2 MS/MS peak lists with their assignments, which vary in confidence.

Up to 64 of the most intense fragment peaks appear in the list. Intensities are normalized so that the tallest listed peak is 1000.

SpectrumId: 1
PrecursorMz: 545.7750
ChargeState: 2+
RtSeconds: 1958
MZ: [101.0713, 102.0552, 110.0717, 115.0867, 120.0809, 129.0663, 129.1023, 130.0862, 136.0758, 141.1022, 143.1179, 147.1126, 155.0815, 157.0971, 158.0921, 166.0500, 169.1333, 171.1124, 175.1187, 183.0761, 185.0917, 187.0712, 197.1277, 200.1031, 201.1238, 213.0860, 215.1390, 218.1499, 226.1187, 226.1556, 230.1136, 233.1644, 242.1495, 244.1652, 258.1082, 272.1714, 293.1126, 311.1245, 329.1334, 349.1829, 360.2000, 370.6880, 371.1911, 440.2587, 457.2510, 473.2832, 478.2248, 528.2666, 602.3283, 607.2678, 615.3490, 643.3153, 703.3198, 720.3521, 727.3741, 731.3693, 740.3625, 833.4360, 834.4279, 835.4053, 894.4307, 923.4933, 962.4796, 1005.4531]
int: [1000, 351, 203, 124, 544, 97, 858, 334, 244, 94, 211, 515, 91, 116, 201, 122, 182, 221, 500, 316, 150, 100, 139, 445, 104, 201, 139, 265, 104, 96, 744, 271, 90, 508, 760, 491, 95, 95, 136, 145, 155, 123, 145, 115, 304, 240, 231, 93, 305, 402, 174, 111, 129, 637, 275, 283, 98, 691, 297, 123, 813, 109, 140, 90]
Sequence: (cam)-AEIIEESSR (probable)
Modified residues: carbamidomethylation on the N-terminus
Precursor error: +4.8 ppm
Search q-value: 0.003
What each peak is: {"101.07": "a1", "102.06": "E immonium", "129.07": "b1", "158.09": "y1-NH3", "175.12": "y1", "230.11": "a2", "258.11": "b2", "349.18": "y3", "371.19": "b3", "478.22": "y4", "607.27": "y5", "703.32": "y6-NH3", "720.35": "y6", "833.44": "y7", "962.48": "y8"}

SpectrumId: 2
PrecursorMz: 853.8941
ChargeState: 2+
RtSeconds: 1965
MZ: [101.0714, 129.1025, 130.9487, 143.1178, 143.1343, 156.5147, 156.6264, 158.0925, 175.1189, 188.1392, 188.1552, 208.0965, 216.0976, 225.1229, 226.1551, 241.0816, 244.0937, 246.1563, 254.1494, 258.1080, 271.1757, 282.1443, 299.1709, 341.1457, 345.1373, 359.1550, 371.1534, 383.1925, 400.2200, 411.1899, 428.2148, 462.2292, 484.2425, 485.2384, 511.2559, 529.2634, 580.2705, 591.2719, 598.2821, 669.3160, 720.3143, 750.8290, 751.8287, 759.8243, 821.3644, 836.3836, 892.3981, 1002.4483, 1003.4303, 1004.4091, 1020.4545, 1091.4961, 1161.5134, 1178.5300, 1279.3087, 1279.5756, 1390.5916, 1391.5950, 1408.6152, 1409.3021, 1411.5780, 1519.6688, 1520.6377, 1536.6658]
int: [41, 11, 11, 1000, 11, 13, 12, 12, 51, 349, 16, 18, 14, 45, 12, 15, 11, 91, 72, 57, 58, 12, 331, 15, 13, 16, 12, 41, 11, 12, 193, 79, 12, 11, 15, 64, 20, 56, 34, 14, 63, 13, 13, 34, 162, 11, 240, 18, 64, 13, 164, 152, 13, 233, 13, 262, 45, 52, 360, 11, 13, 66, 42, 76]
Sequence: (cam)-LQETSAQATEESEAR (likely)
What each peak is: {"101.07": "Q immonium", "143.12": "a1", "158.09": "y1-NH3", "175.12": "y1", "246.16": "y2", "258.11": "QE internal", "271.18": "a2", "282.14": "b2-NH3", "299.17": "b2", "341.15": "QET-H2O internal", "359.16": "QET internal", "400.22": "a3", "411.19": "y7^2+", "428.21": "b3", "462.23": "y4", "511.26": "b4-H2O", "529.26": "b4", "591.27": "y5", "598.28": "b5-H2O", "669.32": "b6-H2O", "720.31": "y6", "821.36": "y7", "892.40": "y8", "1002.45": "y9-H2O", "1003.43": "y9-NH3", "1020.45": "y9", "1091.50": "y10", "1161.51": "y11-NH3", "1178.53": "y11", "1279.58": "y12", "1390.59": "y13-H2O", "1391.60": "y13-NH3", "1408.62": "y13", "1536.67": "y14"}

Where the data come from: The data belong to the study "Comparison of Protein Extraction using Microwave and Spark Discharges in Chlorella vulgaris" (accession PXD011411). Species: Chlorella vulgaris. Protease used: trypsin. Data were collected with HCD fragmentation on Q Exactive.